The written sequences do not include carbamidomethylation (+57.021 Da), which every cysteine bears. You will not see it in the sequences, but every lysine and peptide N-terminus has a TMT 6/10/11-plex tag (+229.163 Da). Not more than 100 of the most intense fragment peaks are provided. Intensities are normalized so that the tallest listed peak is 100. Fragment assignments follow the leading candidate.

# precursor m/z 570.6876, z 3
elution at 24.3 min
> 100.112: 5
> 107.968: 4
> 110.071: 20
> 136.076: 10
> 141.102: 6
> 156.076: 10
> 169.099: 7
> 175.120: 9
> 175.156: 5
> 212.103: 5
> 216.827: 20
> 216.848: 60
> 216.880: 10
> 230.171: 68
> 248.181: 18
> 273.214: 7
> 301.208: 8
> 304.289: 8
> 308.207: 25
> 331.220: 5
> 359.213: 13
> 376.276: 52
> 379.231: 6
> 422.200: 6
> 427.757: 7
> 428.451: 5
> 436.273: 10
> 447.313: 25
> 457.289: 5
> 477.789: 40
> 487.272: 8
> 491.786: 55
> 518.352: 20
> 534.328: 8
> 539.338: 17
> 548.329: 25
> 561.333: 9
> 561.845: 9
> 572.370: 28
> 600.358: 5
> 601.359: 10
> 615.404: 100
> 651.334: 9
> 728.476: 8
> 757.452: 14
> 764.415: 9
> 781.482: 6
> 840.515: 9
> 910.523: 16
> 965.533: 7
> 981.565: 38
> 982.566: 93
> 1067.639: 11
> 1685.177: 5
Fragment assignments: y1 +K at 376.276; y2 +A at 447.313; y3 +A at 518.352; y4 +P at 615.404; y4^2+ at 308.207; y8 at 1067.639; y8^2+ at 534.328; b5 at 757.452; b5^2+ at 379.231; b6^2+ +P at 427.757; b7 +Q at 982.566; b7^2+ at 491.786; b8^2+ +L at 548.329; b7-NH3 at 965.533; int(PA-CO) at 141.102; int(PA) at 169.099; int(NP) at 212.103; tag ion at 230.171
Rank 1: RVTGNPQLPAAK [high, 99%]
Calculated monoisotopic mass: 1709.0354 Da | Precursor mass error: +3.3 ppm | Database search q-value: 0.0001 | Observed mass: 1709.041 Da | Order not shown by the fragments: R1-G4

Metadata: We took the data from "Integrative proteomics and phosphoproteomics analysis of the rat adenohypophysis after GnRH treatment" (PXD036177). The sample was sourced from Rattus norvegicus. Recorded for this sample: material: adenohypophysis; multiplexed conditions: negative control and GnRH (gonadorelin) treated. The peptides come from proteins digested with trypsin. MS/MS on Q Exactive HF, fragmentation by HCD.